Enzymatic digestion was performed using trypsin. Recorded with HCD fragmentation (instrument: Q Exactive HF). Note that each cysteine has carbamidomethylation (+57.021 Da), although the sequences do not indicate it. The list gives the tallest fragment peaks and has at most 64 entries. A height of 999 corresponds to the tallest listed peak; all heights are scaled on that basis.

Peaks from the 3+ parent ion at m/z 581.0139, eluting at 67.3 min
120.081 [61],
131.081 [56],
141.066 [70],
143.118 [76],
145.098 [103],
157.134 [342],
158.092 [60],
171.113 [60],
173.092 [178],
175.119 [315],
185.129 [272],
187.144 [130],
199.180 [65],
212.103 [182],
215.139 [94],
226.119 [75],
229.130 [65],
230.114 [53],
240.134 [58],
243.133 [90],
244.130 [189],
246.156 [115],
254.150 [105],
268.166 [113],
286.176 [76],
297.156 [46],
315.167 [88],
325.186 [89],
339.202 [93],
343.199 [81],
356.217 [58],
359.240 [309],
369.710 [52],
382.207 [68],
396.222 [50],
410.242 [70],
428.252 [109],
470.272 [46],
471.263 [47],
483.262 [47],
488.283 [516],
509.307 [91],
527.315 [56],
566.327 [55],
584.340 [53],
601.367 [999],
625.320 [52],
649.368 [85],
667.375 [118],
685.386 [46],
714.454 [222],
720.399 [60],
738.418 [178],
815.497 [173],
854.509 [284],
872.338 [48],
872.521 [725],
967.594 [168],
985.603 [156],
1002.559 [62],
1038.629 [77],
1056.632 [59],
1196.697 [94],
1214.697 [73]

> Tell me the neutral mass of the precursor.
The expression (m/z − 1.00728) × 3 evaluates to 1740.020 Da.

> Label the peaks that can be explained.
175.12 is y1, 246.16 is y2, 359.24 is y3, 488.28 is y4, 601.37 is y5, 714.45 is y6, 815.50 is y7, 872.52 is y8, 985.60 is y9, 1056.63 is y10, 185.13 is b2, 286.18 is b3, 428.25 is b5, 527.32 is b6, 584.34 is b7, 685.39 is b8, 158.09 is y1-NH3, 229.13 is y2-NH3, 470.27 is y4-H2O, 854.51 is y8-H2O, 967.59 is y9-H2O, 1038.63 is y10-H2O, 1196.70 is y12-H2O, 268.17 is b3-H2O, 339.20 is b4-H2O, 410.24 is b5-H2O, 509.31 is b6-H2O, 566.33 is b7-H2O, 667.38 is b8-H2O, 738.42 is b9-H2O, 157.13 is a2, 143.12 is internal-AV-CO, 145.10 is internal-AT-CO, 171.11 is internal-AV, 173.09 is internal-AT, 187.14 is internal-TI-CO, 212.10 is internal-GTA-H2O, 215.14 is internal-TI, 226.12 is internal-ATA-H2O, 230.11 is internal-GTA, 243.13 is internal-IE, 244.13 is internal-ATA, 315.17 is internal-ATAA, 343.20 is internal-TAAV, 356.22 is internal-IIE

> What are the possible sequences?
LATAAVGTALGTIIELAR
Certainty: 99%